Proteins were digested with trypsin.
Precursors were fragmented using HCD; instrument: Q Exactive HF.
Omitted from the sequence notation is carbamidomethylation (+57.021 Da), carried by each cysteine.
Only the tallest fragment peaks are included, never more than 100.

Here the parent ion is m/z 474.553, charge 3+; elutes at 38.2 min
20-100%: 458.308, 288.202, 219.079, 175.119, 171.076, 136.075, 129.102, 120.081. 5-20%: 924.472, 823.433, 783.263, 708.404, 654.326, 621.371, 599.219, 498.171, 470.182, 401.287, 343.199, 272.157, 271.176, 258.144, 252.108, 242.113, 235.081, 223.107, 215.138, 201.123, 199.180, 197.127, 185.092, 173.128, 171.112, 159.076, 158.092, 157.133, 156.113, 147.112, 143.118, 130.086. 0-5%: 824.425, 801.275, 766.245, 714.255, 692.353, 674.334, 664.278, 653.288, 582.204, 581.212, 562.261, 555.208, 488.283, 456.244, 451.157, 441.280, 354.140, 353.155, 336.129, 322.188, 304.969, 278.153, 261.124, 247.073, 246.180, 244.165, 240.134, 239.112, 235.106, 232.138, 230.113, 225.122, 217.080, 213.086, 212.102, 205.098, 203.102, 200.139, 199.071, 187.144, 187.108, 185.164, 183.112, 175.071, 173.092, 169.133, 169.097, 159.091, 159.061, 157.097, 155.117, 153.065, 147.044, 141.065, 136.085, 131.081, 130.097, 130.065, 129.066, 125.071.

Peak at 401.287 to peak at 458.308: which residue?
Subtraction gives 57.021, which matches the residue mass of glycine (G) (57.021).

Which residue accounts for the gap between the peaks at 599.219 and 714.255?
The spacing comes out at 115.036. That corresponds to asparagine (N) with deamidation, residue mass 115.027.

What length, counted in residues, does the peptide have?
12 amino acid residues.

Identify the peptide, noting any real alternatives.
DMNHTN[Deamidated]SYGIIR - 99%

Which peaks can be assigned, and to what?
| m/z | ion |
|---|---|
| 175.119 | y1 |
| 288.202 | y2 |
| 401.287 | y3 |
| 458.308 | y4 |
| 621.371 | y5 |
| 708.404 | y6 |
| 823.433 | y7 |
| 924.472 | y8 |
| 247.073 | b2 |
| 498.171 | b4 |
| 599.219 | b5 |
| 714.255 | b6 |
| 801.275 | b7 |
| 158.092 | y1-NH3 |
| 271.176 | y2-NH3 |
| 441.280 | y4-NH3 |
| 581.212 | b5-H2O |
| 582.204 | b5-NH3 |
| 783.263 | b7-H2O |
| 219.079 | a2 |
| 470.182 | a4 |
| 143.118 | internal GI-CO |
| 171.112 | internal GI |
| 199.071 | internal TN[Deamidated]-H2O |
| 217.080 | internal TN[Deamidated] |
| 239.112 | internal HT |
| 252.108 | internal NH |
| 336.129 | internal HTN[Deamidated]-H2O |
| 353.155 | internal NHT |
| 354.140 | internal HTN[Deamidated] |
| 136.075 | Y immonium |

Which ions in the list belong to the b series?
b2, b4, b5, b6 and b7.

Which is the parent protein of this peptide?
Pre-mRNA-processing-splicing factor 8 (Prpf8, Q99PV0), residues 1021 to 1032.

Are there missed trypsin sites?
Zero.